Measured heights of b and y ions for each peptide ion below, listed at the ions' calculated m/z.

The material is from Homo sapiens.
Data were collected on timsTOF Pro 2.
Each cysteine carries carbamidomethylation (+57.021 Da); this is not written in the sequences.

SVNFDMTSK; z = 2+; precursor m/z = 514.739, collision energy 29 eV
mz 301.151 intensity 42.7 "b_3"; mz 448.219 intensity 52.7 "b_4"; mz 466.233 intensity 100.0 "y_4"; mz 581.260 intensity 83.5 "y_5"; mz 694.286 intensity 22.9 "b_6";
mz 728.328 intensity 28.9 "y_6"; mz 842.371 intensity 48.6 "y_7"

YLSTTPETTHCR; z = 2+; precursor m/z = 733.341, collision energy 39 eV
mz 335.150 intensity 61.5 "y_2"; mz 364.187 intensity 15.9 "b_3"; mz 465.234 intensity 32.8 "b_4"; mz 674.304 intensity 55.9 "y_5"; mz 900.399 intensity 100.0 "y_7";
mz 1102.495 intensity 41.0 "y_9"; mz 1189.527 intensity 38.5 "y_10"

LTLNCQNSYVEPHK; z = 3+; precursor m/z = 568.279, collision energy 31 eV
mz 284.172 intensity 85.8 "y_2"; mz 381.224 intensity 38.2 "y_3"; mz 510.267 intensity 28.8 "y_4"; mz 602.297 intensity 11.5 "b_5"; mz 609.336 intensity 100.0 "y_5";
mz 631.285 intensity 50.8 "y_10 2+"; mz 688.307 intensity 18.8 "y_11 2+"; mz 772.399 intensity 33.0 "y_6"; mz 795.372 intensity 46.6 "y_13 2+"; mz 859.431 intensity 35.1 "y_7";
mz 973.474 intensity 34.5 "y_8"; mz 1101.532 intensity 61.3 "y_9"

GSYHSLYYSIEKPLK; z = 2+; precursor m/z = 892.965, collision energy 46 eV
mz 260.197 intensity 38.1 "y_2"; mz 357.250 intensity 43.1 "y_3"; mz 445.183 intensity 45.8 "b_4"; mz 485.345 intensity 6.1 "y_4"; mz 532.215 intensity 50.3 "b_5";
mz 645.299 intensity 69.0 "b_6"; mz 808.362 intensity 100.0 "b_7"; mz 814.503 intensity 44.2 "y_7"; mz 971.426 intensity 36.5 "b_8"; mz 977.567 intensity 55.2 "y_8";
mz 1140.630 intensity 43.7 "y_9"; mz 1300.584 intensity 55.8 "b_11"

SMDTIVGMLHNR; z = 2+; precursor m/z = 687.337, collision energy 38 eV
mz 289.162 intensity 100.0 "y_2"; mz 334.107 intensity 68.9 "b_3"; mz 435.154 intensity 79.6 "b_4"; mz 539.305 intensity 62.2 "y_4"; mz 727.367 intensity 81.5 "y_6";
mz 826.435 intensity 49.5 "y_7"; mz 939.519 intensity 83.5 "y_8"; mz 1040.567 intensity 58.3 "y_9"; mz 1155.594 intensity 46.6 "y_10"

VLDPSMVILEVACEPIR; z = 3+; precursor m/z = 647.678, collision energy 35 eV
mz 213.160 intensity 43.7 "b_2"; mz 385.256 intensity 30.4 "y_3"; mz 514.298 intensity 3.4 "y_4"; mz 643.312 intensity 34.2 "b_6"; mz 674.329 intensity 34.6 "y_5";
mz 742.380 intensity 68.8 "b_7"; mz 745.366 intensity 100.0 "y_6"; mz 844.435 intensity 65.8 "y_7"; mz 855.464 intensity 57.8 "b_8"; mz 973.477 intensity 78.7 "y_8";
mz 1086.561 intensity 20.9 "y_9"; mz 1199.645 intensity 18.2 "y_10"

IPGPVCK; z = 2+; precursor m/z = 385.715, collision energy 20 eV
mz 307.143 intensity 49.1 "y_2"; mz 406.212 intensity 44.6 "y_3"; mz 503.265 intensity 46.4 "y_4"; mz 560.286 intensity 94.8 "y_5"; mz 624.317 intensity 37.1 "b_6";
mz 657.339 intensity 100.0 "y_6"

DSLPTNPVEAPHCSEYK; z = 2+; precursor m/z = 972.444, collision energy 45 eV
mz 514.251 intensity 72.0 "b_5"; mz 628.294 intensity 89.7 "b_6"; mz 686.281 intensity 33.6 "y_5"; mz 920.393 intensity 49.5 "y_7"; mz 991.430 intensity 96.2 "y_8";
mz 1120.473 intensity 100.0 "y_9"; mz 1316.594 intensity 9.3 "y_11"

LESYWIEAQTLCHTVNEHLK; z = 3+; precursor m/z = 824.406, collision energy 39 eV
mz 243.134 intensity 50.3 "b_2"; mz 330.166 intensity 44.3 "b_3"; mz 397.256 intensity 61.1 "y_3"; mz 493.229 intensity 63.1 "b_4"; mz 625.819 intensity 43.6 "y_10 2+";
mz 640.341 intensity 71.8 "y_5"; mz 676.343 intensity 60.4 "y_11 2+"; mz 679.309 intensity 38.3 "b_5"; mz 775.891 intensity 93.9 "y_13 2+"; mz 840.412 intensity 71.8 "y_14 2+";
mz 840.457 intensity 51.0 "y_7"; mz 896.954 intensity 100.0 "y_15 2+"; mz 977.516 intensity 37.6 "y_8"; mz 989.994 intensity 55.7 "y_16 2+"; mz 1071.526 intensity 77.2 "y_17 2+";
mz 1106.510 intensity 67.8 "b_18 2+"; mz 1115.042 intensity 94.6 "y_18 2+"; mz 1479.737 intensity 58.4 "y_12"

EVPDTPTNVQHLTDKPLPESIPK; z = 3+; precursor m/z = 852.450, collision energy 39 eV
mz 229.118 intensity 64.2 "b_2"; mz 244.166 intensity 39.0 "y_2"; mz 444.282 intensity 55.6 "y_4"; mz 669.387 intensity 86.1 "y_12 2+"; mz 670.377 intensity 38.5 "y_6";
mz 737.917 intensity 55.1 "y_13 2+"; mz 880.514 intensity 72.2 "y_8"; mz 1007.552 intensity 100.0 "y_18 2+"; mz 1008.609 intensity 34.8 "y_9"; mz 1058.076 intensity 75.9 "y_19 2+";
mz 1115.589 intensity 42.8 "y_20 2+"; mz 1156.592 intensity 24.6 "b_21 2+"; mz 1164.116 intensity 70.6 "y_21 2+"; mz 1337.767 intensity 60.4 "y_12"